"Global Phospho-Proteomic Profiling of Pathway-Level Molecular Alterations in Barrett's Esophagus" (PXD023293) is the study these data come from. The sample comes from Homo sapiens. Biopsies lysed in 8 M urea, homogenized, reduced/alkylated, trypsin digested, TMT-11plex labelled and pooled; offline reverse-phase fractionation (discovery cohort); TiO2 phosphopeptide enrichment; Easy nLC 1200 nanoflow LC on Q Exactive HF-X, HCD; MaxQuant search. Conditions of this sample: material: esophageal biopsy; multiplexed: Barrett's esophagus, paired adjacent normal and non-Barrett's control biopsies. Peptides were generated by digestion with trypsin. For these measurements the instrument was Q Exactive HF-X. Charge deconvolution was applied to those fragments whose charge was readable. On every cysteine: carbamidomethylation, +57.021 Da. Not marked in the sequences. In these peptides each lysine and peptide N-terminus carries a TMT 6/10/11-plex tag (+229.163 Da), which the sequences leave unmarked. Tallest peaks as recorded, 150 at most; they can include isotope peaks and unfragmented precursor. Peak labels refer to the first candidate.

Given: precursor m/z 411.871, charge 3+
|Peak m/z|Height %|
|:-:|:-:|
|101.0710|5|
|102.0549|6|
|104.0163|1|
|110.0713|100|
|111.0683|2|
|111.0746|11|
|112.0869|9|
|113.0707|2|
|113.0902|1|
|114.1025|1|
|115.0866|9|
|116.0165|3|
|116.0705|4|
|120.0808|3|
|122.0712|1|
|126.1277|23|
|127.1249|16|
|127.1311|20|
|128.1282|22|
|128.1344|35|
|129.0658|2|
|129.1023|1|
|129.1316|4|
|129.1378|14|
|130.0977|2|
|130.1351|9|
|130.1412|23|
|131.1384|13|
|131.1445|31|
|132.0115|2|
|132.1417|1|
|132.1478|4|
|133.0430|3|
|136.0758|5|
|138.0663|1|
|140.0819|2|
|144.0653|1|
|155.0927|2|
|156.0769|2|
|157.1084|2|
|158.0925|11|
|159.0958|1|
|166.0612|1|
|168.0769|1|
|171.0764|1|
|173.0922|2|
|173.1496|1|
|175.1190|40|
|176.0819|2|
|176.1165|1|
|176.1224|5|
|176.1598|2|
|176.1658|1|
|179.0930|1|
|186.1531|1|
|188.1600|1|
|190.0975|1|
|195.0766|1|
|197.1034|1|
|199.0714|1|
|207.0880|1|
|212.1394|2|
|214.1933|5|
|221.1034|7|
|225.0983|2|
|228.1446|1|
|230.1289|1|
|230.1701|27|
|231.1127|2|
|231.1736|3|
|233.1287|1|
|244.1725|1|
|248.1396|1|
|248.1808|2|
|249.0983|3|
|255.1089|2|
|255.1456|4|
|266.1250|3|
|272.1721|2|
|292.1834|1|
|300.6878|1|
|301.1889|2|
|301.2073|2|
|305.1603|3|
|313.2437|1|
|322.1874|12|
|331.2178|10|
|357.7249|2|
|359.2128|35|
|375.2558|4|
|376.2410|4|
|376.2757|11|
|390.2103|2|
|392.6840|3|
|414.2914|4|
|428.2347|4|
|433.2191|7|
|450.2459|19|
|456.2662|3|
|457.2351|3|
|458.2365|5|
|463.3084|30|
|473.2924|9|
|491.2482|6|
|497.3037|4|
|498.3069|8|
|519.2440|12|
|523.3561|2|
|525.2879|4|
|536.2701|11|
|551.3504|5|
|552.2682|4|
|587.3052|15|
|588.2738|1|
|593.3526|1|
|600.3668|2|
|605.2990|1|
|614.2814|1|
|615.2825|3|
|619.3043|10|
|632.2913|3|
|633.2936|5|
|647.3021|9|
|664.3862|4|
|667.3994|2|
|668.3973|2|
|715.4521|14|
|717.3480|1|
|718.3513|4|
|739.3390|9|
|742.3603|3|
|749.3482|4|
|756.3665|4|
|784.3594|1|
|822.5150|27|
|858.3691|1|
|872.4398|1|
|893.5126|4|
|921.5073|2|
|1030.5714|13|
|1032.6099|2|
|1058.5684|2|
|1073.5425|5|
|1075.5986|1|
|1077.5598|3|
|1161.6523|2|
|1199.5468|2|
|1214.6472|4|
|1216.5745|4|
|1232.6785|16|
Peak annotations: 101.0710 [imm. Q], 102.0549 [imm. E], 110.0713 [imm. H], 111.0746 [imm. H+i], 112.0869 [imm. R-17], 113.0902 [imm. R-17+i], 120.0808 [imm. F], 126.1277 [reporter ion], 127.1249 [reporter ion], 127.1311 [reporter ion], 128.1282 [reporter ion], 128.1344 [reporter ion], 129.1316 [reporter ion], 129.1378 [reporter ion], 130.1351 [reporter ion], 130.1412 [reporter ion], 131.1384 [reporter ion], 131.1445 [reporter ion], 132.1417 [reporter ion+i], 132.1478 [reporter ion+i], 133.0430 [imm. C(cam)], 157.1084 [y1-18], 158.0925 [y1-17], 159.0958 [y1-17+i], 175.1190 [y1], 176.1224 [y1+i], 230.1701 [intact tag], 231.1736 [intact tag+i], 266.1250 [internal QH], 305.1603 [y2-17], 322.1874 [y2], 331.2178 [a1], 359.2128 [b1], 392.6840 [b4^2], 433.2191 [y3-17], 450.2459 [y3], 491.2482 [a2], 519.2440 [b2], 587.3052 [y4], 619.3043 [a3], 647.3021 [b3], 756.3665 [a4], 784.3594 [b4], 858.3691 [y6-17]
Rank 1: ECQHQFR
How sure: 99%
Chemical formula: C49[13C]4H81N16[15N]O15S; Calculated monoisotopic mass: 1232.5923 Da; Explained intensity: 61%; Neutral mass: 1232.591 Da